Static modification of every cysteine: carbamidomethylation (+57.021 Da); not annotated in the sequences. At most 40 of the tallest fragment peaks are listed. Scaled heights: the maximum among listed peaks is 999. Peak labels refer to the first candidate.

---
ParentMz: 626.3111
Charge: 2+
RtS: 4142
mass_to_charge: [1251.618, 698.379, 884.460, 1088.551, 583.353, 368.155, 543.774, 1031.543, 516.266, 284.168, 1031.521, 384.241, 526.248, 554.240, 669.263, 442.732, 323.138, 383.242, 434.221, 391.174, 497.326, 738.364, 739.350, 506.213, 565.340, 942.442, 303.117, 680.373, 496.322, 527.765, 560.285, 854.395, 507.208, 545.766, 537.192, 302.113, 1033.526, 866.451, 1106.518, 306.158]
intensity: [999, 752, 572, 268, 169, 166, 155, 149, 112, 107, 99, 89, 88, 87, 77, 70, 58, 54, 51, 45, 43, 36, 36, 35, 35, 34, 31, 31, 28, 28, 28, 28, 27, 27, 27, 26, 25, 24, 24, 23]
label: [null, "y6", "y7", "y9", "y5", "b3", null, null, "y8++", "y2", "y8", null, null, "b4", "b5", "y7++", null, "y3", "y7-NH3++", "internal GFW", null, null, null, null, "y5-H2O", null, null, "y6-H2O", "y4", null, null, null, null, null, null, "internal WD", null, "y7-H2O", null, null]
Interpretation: YGFWDSLVHK, 0.99
Modified residues: none; Chemical formula: C61H82N14O15; Theoretical neutral mass: 1250.6084 Da; Precursor error: -0.6 ppm; Matched intensity: 58%; Backbone bonds with an ion: 8 of 9; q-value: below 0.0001; Observed mass: 1250.608 Da

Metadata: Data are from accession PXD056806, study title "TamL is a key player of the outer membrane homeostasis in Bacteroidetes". Sample source (organism): Flavobacterium johnsoniae. Sample details: medium: CYE medium. The peptides result from digestion with trypsin. Spectrometer: timsTOF Pro.